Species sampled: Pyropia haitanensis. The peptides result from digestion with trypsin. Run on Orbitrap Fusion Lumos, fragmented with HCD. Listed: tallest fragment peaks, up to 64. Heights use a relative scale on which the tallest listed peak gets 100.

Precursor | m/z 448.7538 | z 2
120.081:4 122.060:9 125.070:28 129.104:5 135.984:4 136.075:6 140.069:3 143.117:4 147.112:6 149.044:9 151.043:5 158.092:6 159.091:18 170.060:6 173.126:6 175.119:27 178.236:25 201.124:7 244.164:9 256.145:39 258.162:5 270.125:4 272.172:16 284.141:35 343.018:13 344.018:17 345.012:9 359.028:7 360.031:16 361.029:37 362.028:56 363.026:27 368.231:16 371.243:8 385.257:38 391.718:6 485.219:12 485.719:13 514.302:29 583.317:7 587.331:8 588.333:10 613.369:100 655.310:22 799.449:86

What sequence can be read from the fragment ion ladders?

Precursor (2+) at m/z 448.7538: neutral mass 895.493 Da.

y series, read from the C-terminus, starting from water plus a proton (19.018):
y1 175.119: +156.101 = R
y3 385.257: +210.138 = possibly L/I + P (order not shown)
y4 514.302: +129.045 = E
y5 613.369: +99.067 = V
y6 799.449: +186.080 = W
MH+ - last y ion: 97.05 = P

Partial sequence: PWVE(210.138 Da)R.

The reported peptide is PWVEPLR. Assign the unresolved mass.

The gap of 210.138 is PL, calculated 210.137.
The whole peptide comes to 895.492 Da, against 895.493 measured.

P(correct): 99%
What each peak is: y_5 = 613.369; y_6 = 799.449; a_2 = 256.145; y_3 = 385.257; b_2 = 284.141; y_4 = 514.302; y_1 = 175.119; imm. W = 159.091; y_3-NH3 = 368.231; y_6-NH3^2 = 391.718; y_1-NH3 = 158.092